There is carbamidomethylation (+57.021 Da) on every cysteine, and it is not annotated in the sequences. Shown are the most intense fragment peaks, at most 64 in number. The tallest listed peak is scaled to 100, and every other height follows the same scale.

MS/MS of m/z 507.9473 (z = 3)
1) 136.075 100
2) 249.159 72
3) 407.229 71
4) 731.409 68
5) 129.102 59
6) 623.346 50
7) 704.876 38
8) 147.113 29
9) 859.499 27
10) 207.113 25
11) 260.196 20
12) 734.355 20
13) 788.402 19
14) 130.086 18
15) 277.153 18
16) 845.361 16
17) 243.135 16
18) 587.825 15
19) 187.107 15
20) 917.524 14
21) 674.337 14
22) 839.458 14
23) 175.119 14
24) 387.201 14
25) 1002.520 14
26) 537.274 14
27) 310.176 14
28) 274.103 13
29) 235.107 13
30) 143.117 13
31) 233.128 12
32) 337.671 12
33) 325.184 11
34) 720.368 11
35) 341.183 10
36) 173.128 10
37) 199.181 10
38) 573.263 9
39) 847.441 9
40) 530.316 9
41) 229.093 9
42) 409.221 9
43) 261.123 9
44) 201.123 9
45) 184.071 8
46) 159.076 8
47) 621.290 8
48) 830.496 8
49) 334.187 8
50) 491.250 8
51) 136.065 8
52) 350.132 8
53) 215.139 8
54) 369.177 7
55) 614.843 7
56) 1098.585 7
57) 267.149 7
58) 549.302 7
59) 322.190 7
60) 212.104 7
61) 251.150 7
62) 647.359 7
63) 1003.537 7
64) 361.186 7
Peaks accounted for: 147.113: y1 +K; 310.176: y2 +Y; 407.229: y3 +P; 731.409: y6 +PNI; 859.499: y7 +K; 530.316: y9++ +SL; 587.825: y10++ +D; 623.346: y11++ +A; 704.876: y12++ +Y; 277.153: b2 +IY; 1002.520: b9; 129.102: y1-H2O; 130.086: y1-NH3; 1098.585: b10-NH3; 549.302: b10-H2O++; 249.159: a2; 173.128: internal SL-CO; 201.123: internal SL; 207.113: internal YA-CO; 212.104: internal PN; 233.128: internal PY-CO; 235.107: internal YA; 261.123: internal PY; 274.103: internal ADS; 325.184: internal PNI; 350.132: internal YAD; 136.075: imm Y
Rank 1: IYADSLKPNIPYK [99%]
Modified residues: none
Elemental formula: C72H112N16O20
Backbone bonds with an ion: 10 of 12
Protein: Afadin (AFDN, P55196)
Residues: 252-264
Stretches of unproven order: S5-L6, P8-N9

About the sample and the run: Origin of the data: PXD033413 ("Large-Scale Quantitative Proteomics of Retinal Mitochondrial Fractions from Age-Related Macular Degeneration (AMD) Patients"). Sample organism: Homo sapiens. Recorded for this sample: material: retinal pigment epithelium, organelle-enriched fraction; clinical group: no AMD (Minnesota Grading System stage 1). enzyme=trypsin. Recorded on Orbitrap Fusion Lumos.